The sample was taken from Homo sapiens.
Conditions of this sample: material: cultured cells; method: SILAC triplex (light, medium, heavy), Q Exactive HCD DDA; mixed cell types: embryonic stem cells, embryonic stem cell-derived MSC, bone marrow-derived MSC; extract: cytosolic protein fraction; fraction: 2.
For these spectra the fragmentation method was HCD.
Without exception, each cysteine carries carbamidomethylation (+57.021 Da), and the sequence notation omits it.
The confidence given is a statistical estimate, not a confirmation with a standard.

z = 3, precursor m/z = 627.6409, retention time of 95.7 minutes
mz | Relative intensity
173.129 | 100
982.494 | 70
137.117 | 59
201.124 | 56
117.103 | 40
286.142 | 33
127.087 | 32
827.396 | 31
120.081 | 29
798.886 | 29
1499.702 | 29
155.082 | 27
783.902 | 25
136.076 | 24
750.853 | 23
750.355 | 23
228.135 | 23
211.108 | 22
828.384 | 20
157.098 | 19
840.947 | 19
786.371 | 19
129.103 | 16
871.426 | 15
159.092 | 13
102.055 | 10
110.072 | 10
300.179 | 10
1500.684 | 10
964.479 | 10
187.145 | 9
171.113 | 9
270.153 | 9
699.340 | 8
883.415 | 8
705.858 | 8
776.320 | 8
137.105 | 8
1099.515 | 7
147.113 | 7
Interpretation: VQGPPTSDDIFEREYK, probability 90%
Mods: none; Molecular formula: C83H125N21O29; Calculated monoisotopic mass: 1879.8952 Da; Matched intensity: 36%; Protein match: Ornithine aminotransferase, mitochondrial (OAT, P04181); Precursor neutral mass: 1879.901 Da
Labelled peaks:
147.113  y1
871.426  y6
1499.702  y12
750.355  y12 2+
798.886  y13 2+
827.396  y14 2+
228.135  b2
786.371  b14 2+
129.103  y1-H2O
211.108  b2-NH3
286.142  internal-PTS
102.055  immonium E
120.081  immonium F
136.076  immonium Y
750.853  y12 2+ isotope